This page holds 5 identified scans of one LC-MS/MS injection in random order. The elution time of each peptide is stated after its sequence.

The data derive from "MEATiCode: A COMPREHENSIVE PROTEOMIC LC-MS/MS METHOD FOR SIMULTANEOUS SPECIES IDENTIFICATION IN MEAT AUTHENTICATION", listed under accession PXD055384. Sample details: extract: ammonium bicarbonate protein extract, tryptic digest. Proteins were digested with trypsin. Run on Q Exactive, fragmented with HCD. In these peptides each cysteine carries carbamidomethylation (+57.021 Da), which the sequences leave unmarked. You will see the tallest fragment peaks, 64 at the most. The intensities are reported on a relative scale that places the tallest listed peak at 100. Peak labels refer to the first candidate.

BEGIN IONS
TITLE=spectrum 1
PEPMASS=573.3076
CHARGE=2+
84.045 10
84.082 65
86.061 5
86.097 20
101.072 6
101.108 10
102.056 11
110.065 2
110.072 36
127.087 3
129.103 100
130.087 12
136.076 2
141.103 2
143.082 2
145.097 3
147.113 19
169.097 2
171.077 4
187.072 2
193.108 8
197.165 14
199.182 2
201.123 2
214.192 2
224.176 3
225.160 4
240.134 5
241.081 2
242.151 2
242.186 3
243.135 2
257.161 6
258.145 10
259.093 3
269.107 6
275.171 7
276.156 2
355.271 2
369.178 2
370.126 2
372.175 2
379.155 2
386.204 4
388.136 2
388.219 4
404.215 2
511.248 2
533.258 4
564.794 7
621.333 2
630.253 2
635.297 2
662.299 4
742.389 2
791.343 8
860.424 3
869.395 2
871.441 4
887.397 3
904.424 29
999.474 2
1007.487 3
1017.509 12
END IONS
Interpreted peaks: 84.045 [Imm-E-H2O] | 84.082 [Imm-K-NH3] | 86.097 [Imm-L/I] | 101.072 [Imm-Q] | 101.108 [a1] | 102.056 [Imm-E] | 129.103 [y1-H2O] | 130.087 [y1-NH3] | 147.113 [y1] | 214.192 [a2] | 224.176 [b2-H2O] | 225.160 [b2-NH3] | 242.186 [b2] | 257.161 [y2-H2O] | 258.145 [y2-NH3] | 275.171 [y2] | 355.271 [b3] | 370.126 [int EEE-H2O] | 372.175 [int LEE] | 386.204 [y3-H2O] | 388.136 [int EEE] | 404.215 [y3] | 533.258 [y4] | 564.794 [parent-NH3^2+] | 662.299 [y5] | 791.343 [y6] | 871.441 [b7] | 887.397 [y7-NH3] | 904.424 [y7] | 1017.509 [y8]
Possible sequences:
* KILEEEEQK (secure)
Elution time: 21.6 minutes

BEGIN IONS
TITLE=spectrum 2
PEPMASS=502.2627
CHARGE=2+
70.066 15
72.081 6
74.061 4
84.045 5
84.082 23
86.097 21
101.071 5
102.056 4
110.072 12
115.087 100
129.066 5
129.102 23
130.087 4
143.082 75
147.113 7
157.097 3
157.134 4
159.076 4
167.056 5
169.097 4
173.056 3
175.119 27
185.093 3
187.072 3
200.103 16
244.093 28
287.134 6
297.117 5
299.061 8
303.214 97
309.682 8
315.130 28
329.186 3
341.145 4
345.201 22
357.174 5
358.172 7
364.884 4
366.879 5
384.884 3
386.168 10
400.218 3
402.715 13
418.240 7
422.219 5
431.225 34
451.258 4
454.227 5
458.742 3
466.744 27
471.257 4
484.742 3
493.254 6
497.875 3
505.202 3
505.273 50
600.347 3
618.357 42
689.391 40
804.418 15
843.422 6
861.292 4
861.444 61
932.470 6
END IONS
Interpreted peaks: 84.082 [Imm-K-NH3] | 86.097 [Imm-L/I] | 101.071 [int AG-CO] | 115.087 [a2] | 129.066 [int AG] | 143.082 [b2] | 159.076 [int DA-CO] | 173.056 [int GD] | 175.119 [y1] | 187.072 [int DA] | 200.103 [b3] | 244.093 [int AGD] | 287.134 [a4] | 297.117 [b4-H2O] | 303.214 [y2] | 309.682 [y5^2+] | 315.130 [b4] | 345.201 [y6^2+] | 358.172 [a5] | 386.168 [b5] | 402.715 [y7^2+] | 418.240 [y3] | 422.219 [y8-H2O^2+] | 431.225 [y8^2+] | 466.744 [y9^2+] | 493.254 [parent-H2O^2+] | 505.273 [y4] | 600.347 [y5-H2O] | 618.357 [y5] | 689.391 [y6] | 804.418 [y7] | 861.444 [y8]
Possible sequences:
* AAGDALSDKR (secure)
Elution time: 21.4 minutes

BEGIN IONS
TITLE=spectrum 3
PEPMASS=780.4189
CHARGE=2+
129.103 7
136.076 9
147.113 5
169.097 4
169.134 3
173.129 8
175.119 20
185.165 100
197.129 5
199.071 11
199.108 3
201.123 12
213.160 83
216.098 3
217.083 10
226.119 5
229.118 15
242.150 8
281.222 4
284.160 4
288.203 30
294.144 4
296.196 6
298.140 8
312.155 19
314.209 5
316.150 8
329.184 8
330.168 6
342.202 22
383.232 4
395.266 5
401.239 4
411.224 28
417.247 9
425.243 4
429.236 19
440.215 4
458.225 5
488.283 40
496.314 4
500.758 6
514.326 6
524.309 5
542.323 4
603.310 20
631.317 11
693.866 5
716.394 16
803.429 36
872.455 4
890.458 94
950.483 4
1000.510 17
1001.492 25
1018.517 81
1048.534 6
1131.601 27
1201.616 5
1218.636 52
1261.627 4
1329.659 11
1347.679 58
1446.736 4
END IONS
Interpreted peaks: 173.129 [int SL-CO] | 175.119 [y1] | 185.165 [a2] | 199.071 [int ES-H2O] | 201.123 [int SL] | 213.160 [b2] | 216.098 [int QS] | 217.083 [int ES] | 229.118 [int VE] | 242.150 [int LQ] | 288.203 [y2] | 298.140 [int VES-H2O] | 312.155 [int ESL-H2O] | 314.209 [a3] | 316.150 [int VES] | 329.184 [int SLQ] | 330.168 [int ESL] | 342.202 [b3] | 401.239 [a4] | 411.224 [b4-H2O] | 417.247 [y3] | 429.236 [b4] | 458.225 [int ESLQ] | 488.283 [y4] | 500.758 [y9-H2O^2+] | 514.326 [a5] | 524.309 [b5-H2O] | 542.323 [b5] | 603.310 [y5] | 716.394 [y6] | 803.429 [y7] | 872.455 [y8-H2O] | 890.458 [y8] | 1000.510 [y9-H2O] | 1001.492 [y9-NH3] | 1018.517 [y9] | 1131.601 [y10] | 1201.616 [y11-NH3] | 1218.636 [y11] | 1329.659 [y12-H2O] | 1347.679 [y12] | 1446.736 [y13]
Possible sequences:
* IVESLQSSLDAEIR (secure)
Elution time: 36.1 minutes

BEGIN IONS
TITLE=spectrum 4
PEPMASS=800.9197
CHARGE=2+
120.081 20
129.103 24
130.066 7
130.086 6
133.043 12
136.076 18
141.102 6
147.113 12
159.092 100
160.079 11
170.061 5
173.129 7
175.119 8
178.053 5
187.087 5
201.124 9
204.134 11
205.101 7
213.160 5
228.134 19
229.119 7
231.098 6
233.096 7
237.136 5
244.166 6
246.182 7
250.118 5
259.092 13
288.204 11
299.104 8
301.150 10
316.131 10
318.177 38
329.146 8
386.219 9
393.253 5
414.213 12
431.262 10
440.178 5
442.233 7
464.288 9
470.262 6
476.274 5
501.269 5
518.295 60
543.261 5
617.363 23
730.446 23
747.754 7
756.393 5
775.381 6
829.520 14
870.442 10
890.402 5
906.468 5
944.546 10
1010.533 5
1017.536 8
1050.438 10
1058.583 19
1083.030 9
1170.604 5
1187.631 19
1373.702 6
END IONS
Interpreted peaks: 129.103 [y1-H2O] | 130.086 [y1-NH3] | 147.113 [y1] | 159.092 [Imm-W] | 173.129 [int SI-CO] | 201.124 [int SI] | 204.134 [y2] | 213.160 [int VL] | 228.134 [b3] | 301.150 [y3-NH3] | 316.131 [int WE] | 318.177 [y3] | 329.146 [int NDV] | 386.219 [a4] | 414.213 [b4] | 431.262 [y4] | 442.233 [int NDVL] | 501.269 [y5-NH3] | 518.295 [y5] | 543.261 [b5] | 617.363 [y6] | 730.446 [y7] | 829.520 [y8] | 944.546 [y9] | 1058.583 [y10] | 1170.604 [y11-NH3] | 1187.631 [y11] | 1373.702 [y12]
Possible sequences:
* GGLWENDVLVSINGK (secure)
Elution time: 43.6 minutes

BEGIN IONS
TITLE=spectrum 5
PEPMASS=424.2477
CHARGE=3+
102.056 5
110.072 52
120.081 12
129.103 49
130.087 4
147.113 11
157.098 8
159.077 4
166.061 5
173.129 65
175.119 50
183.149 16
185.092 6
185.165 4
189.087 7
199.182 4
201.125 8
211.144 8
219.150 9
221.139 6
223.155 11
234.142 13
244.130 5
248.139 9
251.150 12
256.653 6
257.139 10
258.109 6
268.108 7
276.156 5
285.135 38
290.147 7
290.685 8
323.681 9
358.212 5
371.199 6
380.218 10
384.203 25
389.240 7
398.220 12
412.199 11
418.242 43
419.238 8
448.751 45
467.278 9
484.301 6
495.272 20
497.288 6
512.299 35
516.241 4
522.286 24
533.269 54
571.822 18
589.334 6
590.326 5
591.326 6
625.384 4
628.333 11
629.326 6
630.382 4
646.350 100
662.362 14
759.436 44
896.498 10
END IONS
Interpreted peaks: 110.072 [Imm-H] | 120.081 [Imm-F] | 175.119 [y1] | 211.144 [b2-NH3] | 223.155 [int HI-CO] | 244.130 [int DK] | 248.139 [b4-NH3^2+] | 251.150 [int HI] | 256.653 [b4^2+] | 257.139 [int FH-CO] | 285.135 [int FH] | 290.147 [y2] | 323.681 [y5^2+] | 358.212 [b3-NH3] | 380.218 [y6^2+] | 384.203 [int VFH] | 398.220 [int FHI] | 418.242 [y3] | 448.751 [y7^2+] | 484.301 [a4] | 495.272 [b4-NH3] | 497.288 [int VFHI] | 512.299 [b4] | 516.241 [y4-NH3] | 522.286 [y8^2+] | 533.269 [y4] | 571.822 [y9^2+] | 625.384 [b5] | 629.326 [y5-NH3] | 646.350 [y5] | 759.436 [y6] | 896.498 [y7]
Possible sequences:
* KVFHILDKDR (secure)
Elution time: 24.0 minutes